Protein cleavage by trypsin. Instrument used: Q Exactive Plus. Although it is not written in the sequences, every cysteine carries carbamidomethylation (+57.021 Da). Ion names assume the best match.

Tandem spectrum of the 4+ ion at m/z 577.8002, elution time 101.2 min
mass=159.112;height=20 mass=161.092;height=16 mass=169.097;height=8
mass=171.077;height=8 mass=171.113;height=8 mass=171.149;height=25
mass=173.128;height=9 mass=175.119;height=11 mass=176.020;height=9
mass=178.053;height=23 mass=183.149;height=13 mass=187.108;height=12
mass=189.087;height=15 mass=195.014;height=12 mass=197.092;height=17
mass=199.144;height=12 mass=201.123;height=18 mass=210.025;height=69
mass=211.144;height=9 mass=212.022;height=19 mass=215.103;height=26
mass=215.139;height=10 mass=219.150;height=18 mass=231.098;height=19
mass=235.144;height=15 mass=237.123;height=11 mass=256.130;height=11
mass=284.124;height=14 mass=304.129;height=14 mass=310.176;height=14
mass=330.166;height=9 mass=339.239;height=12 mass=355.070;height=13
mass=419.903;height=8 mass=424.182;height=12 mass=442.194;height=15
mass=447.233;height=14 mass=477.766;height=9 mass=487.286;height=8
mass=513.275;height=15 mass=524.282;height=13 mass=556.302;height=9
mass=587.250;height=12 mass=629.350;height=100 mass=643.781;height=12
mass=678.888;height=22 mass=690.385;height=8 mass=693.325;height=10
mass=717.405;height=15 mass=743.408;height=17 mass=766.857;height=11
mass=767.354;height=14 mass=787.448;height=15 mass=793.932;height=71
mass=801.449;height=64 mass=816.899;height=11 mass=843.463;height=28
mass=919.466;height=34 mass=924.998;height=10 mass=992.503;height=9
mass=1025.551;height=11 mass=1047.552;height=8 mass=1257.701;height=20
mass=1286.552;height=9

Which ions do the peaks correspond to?
y2 = 310.18, y3 = 447.23, y8 = 919.47, y9 = 1047.55, y9++ = 524.28, y11 = 1257.70, y11++ = 629.35, y11+++ = 419.90, y12++ = 678.89, y13++ = 743.41, y14++ = 793.93, y15++ = 843.46, y16++ = 925.00, b2 = 215.10, b2-H2O = 197.09, b3-H2O = 284.12, b5-H2O = 442.19, a2 = 187.11, internal VTE = 330.17, internal PLK = 339.24

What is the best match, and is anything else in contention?
[+42.0106]-ATSGTYVTEVPLKGSAEKHYK (very strong, 99%)

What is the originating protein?
MLP-like protein 328 (MLP328, Q9ZVF3), residues 2 to 22 (not unique: other genes encoding it, 5).

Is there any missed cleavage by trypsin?
Cleavage was missed after K13 and K18, for a total of 2.